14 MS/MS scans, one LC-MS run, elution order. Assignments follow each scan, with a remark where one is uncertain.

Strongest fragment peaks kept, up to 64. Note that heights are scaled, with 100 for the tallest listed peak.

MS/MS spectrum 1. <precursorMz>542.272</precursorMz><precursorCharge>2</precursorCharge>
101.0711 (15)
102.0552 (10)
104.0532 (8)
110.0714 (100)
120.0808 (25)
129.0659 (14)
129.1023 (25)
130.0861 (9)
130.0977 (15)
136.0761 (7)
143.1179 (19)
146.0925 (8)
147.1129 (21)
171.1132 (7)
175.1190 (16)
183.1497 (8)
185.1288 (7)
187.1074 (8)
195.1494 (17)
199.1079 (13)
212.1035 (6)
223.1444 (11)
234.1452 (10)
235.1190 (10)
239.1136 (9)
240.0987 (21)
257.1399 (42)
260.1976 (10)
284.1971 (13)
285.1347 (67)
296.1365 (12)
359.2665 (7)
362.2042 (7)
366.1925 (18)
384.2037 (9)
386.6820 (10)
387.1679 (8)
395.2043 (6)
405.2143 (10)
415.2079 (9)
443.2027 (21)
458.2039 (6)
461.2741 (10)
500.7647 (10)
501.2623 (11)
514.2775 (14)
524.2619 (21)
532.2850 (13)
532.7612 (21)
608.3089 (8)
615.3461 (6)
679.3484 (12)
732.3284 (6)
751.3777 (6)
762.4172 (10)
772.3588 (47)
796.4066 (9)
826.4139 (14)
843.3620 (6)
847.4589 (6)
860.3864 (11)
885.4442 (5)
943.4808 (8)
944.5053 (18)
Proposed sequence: QQFAM(+15.99)VQSK as its M+1 isotope
Certainty: 99%
Cleavages seen: 7 of 8; Precursor neutral mass: 1082.529 Da (M+1 peak)
Fragment assignments:
mz,ion
147.1129,y1
234.1452,y2
362.2042,y3
461.2741,y4
608.3089,y5
679.3484,y6
826.4139,y7
129.1023,y1-H2O
130.0861,y1-NH3
615.3461,y6-CH4SO
762.4172,y7-CH4SO
239.1136,b2-H2O
240.0987,b2-NH3
387.1679,b3-NH3
458.2039,b4-NH3
101.0711,a1
532.7612,prec-H2O++
104.0532,M immonium
120.0808,F immonium

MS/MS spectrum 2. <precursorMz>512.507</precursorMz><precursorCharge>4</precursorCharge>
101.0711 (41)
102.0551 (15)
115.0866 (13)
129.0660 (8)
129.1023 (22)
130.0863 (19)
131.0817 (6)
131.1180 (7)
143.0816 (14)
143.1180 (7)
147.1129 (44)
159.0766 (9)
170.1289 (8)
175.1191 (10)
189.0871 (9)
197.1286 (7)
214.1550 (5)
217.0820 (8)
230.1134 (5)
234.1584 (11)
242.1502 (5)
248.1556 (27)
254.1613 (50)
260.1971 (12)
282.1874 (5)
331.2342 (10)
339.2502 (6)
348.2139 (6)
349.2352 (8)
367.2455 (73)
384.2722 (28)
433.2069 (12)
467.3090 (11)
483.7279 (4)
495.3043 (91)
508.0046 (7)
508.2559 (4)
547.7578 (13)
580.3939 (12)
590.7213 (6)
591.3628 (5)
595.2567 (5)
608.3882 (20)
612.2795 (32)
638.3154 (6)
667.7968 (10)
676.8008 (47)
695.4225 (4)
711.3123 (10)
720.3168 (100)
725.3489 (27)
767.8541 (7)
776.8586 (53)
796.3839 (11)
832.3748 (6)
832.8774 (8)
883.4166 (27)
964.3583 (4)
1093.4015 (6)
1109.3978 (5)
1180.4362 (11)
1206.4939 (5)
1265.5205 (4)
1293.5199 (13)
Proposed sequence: no reliable match
Precursor neutral mass: 2045.999 Da

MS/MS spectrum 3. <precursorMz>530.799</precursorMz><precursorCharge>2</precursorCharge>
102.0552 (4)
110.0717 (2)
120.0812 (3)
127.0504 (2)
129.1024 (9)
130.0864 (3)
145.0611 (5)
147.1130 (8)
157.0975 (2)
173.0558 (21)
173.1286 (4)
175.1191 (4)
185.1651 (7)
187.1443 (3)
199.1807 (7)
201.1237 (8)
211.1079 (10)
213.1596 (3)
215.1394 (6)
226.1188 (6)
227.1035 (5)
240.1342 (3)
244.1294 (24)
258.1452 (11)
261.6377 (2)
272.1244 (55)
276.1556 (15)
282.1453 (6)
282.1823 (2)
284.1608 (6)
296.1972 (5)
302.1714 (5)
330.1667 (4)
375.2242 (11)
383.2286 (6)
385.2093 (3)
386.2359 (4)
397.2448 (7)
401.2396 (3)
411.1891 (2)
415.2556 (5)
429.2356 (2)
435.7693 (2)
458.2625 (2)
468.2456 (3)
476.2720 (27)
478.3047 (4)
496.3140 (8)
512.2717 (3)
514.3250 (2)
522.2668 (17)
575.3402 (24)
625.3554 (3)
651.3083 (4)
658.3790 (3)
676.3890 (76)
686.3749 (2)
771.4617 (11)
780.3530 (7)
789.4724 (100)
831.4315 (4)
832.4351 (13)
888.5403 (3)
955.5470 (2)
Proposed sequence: unassigned
Precursor neutral mass: 1059.583 Da

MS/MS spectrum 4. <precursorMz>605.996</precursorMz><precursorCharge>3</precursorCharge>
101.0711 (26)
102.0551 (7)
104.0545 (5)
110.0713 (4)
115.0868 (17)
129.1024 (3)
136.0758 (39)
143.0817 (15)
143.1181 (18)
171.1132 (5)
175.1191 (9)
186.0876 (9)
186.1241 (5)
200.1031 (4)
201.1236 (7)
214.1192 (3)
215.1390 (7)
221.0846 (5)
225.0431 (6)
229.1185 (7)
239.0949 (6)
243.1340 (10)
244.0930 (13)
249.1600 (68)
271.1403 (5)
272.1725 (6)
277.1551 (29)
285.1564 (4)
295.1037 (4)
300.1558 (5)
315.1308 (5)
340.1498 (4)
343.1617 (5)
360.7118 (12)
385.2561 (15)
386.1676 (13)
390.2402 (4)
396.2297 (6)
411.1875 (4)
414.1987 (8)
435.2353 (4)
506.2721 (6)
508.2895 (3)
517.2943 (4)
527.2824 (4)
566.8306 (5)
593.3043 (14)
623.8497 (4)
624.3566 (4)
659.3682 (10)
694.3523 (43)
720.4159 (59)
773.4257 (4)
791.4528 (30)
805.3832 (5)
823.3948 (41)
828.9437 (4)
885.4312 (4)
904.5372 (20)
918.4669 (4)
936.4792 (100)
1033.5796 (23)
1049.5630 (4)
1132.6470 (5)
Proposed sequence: none found
Precursor neutral mass: 1814.966 Da

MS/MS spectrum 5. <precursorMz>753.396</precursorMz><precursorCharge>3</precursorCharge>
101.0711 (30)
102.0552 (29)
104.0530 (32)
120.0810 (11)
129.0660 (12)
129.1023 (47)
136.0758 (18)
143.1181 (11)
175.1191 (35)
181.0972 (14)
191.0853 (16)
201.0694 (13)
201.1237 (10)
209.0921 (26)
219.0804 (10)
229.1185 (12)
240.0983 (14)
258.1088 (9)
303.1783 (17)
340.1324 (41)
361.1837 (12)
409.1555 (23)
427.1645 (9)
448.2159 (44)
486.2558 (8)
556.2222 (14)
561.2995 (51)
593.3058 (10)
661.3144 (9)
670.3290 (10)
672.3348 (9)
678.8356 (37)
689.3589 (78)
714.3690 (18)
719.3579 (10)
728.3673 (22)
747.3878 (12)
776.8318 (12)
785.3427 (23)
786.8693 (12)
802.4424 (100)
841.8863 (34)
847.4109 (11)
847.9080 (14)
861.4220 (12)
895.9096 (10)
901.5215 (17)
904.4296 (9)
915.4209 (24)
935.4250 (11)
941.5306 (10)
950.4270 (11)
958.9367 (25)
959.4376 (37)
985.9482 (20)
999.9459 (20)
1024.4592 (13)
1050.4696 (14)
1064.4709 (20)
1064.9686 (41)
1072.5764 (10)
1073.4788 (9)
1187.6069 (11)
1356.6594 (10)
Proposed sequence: KEEVKVEVEDGNVLQISGER as its M+1 isotope
Certainty: 99%
Cleavages seen: 11 of 19; Precursor neutral mass: 2257.166 Da (M+1 peak)
Fragment assignments:
mz,ion
175.1191,y1
361.1837,y3
181.0972,y3++
448.2159,y4
561.2995,y5
689.3589,y6
802.4424,y7
1072.5764,y10
1187.6069,y11
486.2558,b4
941.5306,b8
593.3058,b10++
1356.6594,b12
678.8356,b12++
728.3673,b13++
672.3348,y6-NH3
670.3290,b12-NH3++
747.3878,prec-NH3+++
101.0711,Q immonium
102.0552,E immonium

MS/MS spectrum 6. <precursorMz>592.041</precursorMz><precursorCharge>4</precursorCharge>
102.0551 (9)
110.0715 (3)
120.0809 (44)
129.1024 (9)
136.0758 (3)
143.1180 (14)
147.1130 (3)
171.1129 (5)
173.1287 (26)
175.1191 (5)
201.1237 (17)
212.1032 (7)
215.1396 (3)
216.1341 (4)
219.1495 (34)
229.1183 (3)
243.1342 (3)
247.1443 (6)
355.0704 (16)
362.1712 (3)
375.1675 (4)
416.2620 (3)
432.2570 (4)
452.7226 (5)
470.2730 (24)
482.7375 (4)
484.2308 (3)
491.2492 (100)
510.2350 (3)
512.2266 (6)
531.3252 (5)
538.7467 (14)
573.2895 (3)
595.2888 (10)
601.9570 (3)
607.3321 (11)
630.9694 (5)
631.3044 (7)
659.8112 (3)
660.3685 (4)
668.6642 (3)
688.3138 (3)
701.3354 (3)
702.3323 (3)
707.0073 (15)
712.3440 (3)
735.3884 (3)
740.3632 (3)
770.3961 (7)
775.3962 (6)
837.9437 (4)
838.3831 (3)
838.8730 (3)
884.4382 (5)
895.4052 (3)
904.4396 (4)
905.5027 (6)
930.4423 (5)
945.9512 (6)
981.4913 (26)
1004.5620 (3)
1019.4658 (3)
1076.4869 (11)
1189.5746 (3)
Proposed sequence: unidentified
Precursor neutral mass: 2364.135 Da

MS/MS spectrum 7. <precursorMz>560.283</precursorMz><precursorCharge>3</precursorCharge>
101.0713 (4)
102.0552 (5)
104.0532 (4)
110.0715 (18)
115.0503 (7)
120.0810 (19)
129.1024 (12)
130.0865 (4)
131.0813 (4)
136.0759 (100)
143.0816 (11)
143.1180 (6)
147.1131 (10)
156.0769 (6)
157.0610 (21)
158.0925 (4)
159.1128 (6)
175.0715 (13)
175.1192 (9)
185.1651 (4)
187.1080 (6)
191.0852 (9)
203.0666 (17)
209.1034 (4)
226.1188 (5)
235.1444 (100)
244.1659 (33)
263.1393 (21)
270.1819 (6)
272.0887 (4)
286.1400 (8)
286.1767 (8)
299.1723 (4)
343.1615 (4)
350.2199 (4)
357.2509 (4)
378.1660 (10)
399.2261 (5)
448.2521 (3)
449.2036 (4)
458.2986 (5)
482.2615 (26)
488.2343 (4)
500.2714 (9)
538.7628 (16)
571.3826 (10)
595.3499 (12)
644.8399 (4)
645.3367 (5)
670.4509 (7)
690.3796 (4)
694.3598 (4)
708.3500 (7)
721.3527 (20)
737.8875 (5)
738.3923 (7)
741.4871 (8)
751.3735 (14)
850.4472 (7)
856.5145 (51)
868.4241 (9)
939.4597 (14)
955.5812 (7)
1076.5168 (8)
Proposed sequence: SESAIIHAFPFNSEK as its M+2 isotope
Certainty: 85%
Alternatives: SSEAIIHAFPFNSEK as its M+2 isotope, probability 5%
Cleavages seen: 6 of 14; Precursor neutral mass: 1677.827 Da (M+2 peak)
Fragment assignments (first sequence):
mz,ion
147.1131,y1
721.3527,y6
868.4241,y7
939.4597,y8
1076.5168,y9
538.7628,y9++
488.2343,b5
129.1024,y1-H2O
130.0865,y1-NH3
102.0552,E immonium
110.0715,H immonium
120.0810,F immonium

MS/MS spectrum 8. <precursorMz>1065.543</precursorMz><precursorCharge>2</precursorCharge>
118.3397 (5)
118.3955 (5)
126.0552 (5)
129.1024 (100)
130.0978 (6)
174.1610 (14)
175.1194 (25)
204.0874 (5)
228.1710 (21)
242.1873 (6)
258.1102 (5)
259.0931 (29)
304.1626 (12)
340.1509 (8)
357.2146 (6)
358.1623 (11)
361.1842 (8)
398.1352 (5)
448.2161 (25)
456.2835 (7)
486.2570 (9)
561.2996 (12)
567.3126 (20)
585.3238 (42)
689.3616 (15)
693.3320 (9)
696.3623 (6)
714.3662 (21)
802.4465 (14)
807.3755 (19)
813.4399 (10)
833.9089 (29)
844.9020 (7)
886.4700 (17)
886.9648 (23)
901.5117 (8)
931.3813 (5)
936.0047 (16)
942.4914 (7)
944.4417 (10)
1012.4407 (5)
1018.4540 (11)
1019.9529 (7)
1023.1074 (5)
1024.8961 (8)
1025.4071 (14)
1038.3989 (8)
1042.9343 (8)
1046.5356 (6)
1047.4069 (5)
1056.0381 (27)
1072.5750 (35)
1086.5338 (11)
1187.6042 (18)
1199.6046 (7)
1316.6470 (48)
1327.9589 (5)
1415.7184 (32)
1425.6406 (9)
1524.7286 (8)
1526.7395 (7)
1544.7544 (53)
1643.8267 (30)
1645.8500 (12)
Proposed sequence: EEVKVEVEDGNVLQISGER as its M+1 isotope
Certainty: 99%
Cleavages seen: 16 of 18; Precursor neutral mass: 2129.071 Da (M+1 peak)
Fragment assignments:
mz,ion
175.1194,y1
304.1626,y2
361.1842,y3
448.2161,y4
561.2996,y5
689.3616,y6
802.4465,y7
901.5117,y8
1072.5750,y10
1187.6042,y11
1316.6470,y12
1415.7184,y13
1544.7544,y14
1643.8267,y15
886.4700,y16++
936.0047,y17++
259.0931,b2
358.1623,b3
486.2570,b4
585.3238,b5
714.3662,b6
813.4399,b7
1526.7395,y14-H2O
340.1509,b3-H2O
567.3126,b5-H2O
696.3623,b6-H2O
1056.0381,prec-H2O++
228.1710,internal VK
357.2146,internal EVK
456.2835,internal EVKV
886.9648,y16++ isotope

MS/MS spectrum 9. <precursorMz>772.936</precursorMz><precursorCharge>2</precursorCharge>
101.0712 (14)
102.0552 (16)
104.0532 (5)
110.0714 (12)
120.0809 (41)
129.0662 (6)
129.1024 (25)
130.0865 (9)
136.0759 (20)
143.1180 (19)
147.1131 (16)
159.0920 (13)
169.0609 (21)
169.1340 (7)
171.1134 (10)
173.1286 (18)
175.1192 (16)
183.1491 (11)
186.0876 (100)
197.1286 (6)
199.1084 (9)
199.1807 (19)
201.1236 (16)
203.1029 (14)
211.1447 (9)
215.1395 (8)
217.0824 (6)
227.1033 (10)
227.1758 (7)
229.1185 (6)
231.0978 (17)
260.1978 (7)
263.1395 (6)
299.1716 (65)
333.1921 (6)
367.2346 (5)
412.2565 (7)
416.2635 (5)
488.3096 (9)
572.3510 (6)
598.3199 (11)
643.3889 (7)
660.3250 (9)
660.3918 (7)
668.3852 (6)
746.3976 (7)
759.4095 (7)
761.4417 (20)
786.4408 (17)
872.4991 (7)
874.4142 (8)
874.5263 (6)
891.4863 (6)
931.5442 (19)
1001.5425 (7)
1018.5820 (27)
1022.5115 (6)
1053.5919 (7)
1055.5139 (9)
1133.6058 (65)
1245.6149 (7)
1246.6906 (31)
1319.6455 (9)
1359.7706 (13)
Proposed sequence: none found
Precursor neutral mass: 1543.857 Da

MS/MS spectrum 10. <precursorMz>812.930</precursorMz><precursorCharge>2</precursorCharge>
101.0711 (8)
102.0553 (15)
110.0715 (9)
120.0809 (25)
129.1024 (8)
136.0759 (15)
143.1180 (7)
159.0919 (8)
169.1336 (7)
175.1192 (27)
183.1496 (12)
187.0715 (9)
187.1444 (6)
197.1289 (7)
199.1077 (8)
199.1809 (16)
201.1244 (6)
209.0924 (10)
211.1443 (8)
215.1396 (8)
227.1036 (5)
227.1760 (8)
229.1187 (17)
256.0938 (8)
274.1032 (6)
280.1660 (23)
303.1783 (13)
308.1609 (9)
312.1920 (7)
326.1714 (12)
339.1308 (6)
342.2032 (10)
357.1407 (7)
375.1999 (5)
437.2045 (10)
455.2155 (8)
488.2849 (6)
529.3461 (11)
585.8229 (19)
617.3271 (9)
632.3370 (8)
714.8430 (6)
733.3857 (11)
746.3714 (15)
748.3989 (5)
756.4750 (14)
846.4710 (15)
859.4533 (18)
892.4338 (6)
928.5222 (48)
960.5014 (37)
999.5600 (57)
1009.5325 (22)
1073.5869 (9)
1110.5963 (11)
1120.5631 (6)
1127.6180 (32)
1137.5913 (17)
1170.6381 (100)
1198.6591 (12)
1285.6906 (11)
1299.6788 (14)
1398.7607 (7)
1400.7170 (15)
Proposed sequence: none found
Precursor neutral mass: 1623.845 Da

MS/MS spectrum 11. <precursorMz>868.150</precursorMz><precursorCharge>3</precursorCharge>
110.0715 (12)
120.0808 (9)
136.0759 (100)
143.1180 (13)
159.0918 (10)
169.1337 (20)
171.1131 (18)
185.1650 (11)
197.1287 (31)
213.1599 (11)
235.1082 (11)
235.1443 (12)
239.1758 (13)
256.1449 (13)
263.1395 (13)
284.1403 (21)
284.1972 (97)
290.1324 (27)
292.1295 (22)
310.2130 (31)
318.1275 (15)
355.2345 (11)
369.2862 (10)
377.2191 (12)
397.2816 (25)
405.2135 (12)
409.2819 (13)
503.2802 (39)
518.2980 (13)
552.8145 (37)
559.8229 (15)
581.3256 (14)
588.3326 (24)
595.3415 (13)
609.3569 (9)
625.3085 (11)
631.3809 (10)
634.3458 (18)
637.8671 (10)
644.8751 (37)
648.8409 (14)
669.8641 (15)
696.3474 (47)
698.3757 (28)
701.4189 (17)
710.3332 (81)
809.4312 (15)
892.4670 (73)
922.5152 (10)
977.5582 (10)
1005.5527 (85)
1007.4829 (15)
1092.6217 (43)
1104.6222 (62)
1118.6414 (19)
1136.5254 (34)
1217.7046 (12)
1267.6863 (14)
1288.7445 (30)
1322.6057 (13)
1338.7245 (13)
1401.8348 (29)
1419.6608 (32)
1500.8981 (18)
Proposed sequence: none found
Precursor neutral mass: 2601.428 Da

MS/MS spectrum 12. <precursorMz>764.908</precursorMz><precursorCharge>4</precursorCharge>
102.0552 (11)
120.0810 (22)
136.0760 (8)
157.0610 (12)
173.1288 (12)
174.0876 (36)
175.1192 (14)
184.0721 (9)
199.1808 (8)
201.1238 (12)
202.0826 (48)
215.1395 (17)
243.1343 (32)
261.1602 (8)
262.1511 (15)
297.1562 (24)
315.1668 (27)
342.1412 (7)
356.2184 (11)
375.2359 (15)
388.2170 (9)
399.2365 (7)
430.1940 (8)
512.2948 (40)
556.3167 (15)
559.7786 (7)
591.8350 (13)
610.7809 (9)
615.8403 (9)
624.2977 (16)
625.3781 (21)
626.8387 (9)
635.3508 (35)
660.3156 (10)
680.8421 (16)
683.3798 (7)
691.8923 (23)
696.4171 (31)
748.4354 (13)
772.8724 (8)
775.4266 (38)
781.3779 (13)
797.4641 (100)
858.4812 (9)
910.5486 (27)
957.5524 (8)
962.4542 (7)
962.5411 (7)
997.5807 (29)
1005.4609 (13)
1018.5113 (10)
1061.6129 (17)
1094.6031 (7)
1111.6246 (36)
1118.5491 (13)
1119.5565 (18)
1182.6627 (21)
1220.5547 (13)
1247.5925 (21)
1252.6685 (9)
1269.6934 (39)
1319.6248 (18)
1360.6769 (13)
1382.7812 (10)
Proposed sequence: unknown
Precursor neutral mass: 3055.603 Da

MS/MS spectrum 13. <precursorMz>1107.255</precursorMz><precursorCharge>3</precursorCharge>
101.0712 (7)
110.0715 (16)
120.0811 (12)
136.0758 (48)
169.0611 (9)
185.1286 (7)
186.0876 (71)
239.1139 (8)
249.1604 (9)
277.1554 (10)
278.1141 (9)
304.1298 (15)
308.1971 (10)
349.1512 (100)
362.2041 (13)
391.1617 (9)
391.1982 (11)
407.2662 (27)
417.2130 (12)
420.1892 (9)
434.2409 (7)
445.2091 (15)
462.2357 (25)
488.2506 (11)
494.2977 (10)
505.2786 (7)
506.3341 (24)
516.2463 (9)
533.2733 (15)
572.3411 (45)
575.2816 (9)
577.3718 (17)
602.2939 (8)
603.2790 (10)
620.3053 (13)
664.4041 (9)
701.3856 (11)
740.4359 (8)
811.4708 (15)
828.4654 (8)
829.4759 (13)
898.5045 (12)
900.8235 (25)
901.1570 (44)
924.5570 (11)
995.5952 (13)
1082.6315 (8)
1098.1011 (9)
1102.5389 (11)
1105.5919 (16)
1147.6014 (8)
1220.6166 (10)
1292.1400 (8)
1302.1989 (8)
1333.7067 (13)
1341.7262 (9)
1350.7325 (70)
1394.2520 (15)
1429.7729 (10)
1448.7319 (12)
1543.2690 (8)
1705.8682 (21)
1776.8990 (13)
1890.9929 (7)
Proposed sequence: ANYLASPPLVVAYALAGTVDIDFEKDP(+15.99)IGVGK
Certainty: 35%
Alternatives: another sequence or form, probability 65%
Precursor neutral mass: 3318.743 Da
Fragment assignments:
mz,ion
701.3856,y7
829.4759,y8
1105.5919,y10
1220.6166,y11
1333.7067,y12
1448.7319,y13
1705.8682,y16
1776.8990,y17
1147.6014,y22++
1302.1989,y25++
1350.7325,y26++
1394.2520,y27++
1429.7729,y28++
186.0876,b2
349.1512,b3
462.2357,b4
533.2733,b5
620.3053,b6
811.4708,y8-H2O
169.0611,b2-NH3
445.2091,b4-NH3
516.2463,b5-NH3
602.2939,b6-H2O
603.2790,b6-NH3
1341.7262,b13-H2O
434.2409,a4
505.2786,a5
185.1286,internal LA
249.1604,internal YL-CO
277.1554,internal YL
278.1141,internal NY
308.1971,internal PPL
391.1982,internal NYL
407.2662,internal PPLV
506.3341,internal PPLVV
577.3718,internal PPLVVA
120.0811,F immonium
136.0758,Y immonium

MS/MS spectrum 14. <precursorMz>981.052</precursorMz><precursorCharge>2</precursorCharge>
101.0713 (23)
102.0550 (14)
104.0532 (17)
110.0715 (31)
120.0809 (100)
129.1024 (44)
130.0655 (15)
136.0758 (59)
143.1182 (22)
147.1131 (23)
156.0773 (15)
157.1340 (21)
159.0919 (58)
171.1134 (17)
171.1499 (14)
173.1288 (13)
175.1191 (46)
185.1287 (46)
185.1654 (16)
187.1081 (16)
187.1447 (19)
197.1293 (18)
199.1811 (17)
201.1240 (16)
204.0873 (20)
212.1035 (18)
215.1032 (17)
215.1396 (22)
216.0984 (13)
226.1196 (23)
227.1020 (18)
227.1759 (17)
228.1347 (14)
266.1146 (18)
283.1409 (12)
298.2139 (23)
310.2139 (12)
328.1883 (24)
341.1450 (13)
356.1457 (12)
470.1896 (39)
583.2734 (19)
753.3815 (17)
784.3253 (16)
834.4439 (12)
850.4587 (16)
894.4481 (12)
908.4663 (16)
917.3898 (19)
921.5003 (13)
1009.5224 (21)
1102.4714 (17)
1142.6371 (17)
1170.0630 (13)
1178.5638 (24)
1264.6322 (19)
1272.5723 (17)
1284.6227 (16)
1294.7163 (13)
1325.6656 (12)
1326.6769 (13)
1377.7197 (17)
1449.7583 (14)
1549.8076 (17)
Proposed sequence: AIIITALDEVAWLYNVR as its M+1 isotope
Certainty: 99%
Cleavages seen: 8 of 16; Precursor neutral mass: 1960.089 Da (M+1 peak)
Fragment assignments:
mz,ion
175.1191,y1
850.4587,y6
921.5003,y7
1264.6322,y10
1377.7197,y11
1549.8076,y13
185.1287,b2
298.2139,b3
157.1340,a2
102.0550,E immonium
136.0758,Y immonium
159.0919,W immonium

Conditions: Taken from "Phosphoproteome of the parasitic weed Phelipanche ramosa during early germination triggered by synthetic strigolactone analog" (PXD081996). The study examines protein phosphorylation changes in conditioned seeds of the root parasitic weed branched broomrape during early germination induced by the synthetic strigolactone analog rac-GR24. Conditioned seeds were treated with GR24 or water for 30 min and 6 h, and peptides before and after phosphopeptide enrichment were profiled. Only one run is deposited here. Phenol protein extraction with phosphatase inhibitors, SP3 trypsin digestion, TiO2 phosphopeptide enrichment; nanoLC (PepMap Neo C18, 120 min gradient) on Orbitrap Exploris 240, data-dependent HCD, label-free. The sample: organism: Phelipanche ramosa; material: seeds. Cleavage enzyme: trypsin. Which instrument and fragmentation? Orbitrap Exploris 240 and HCD.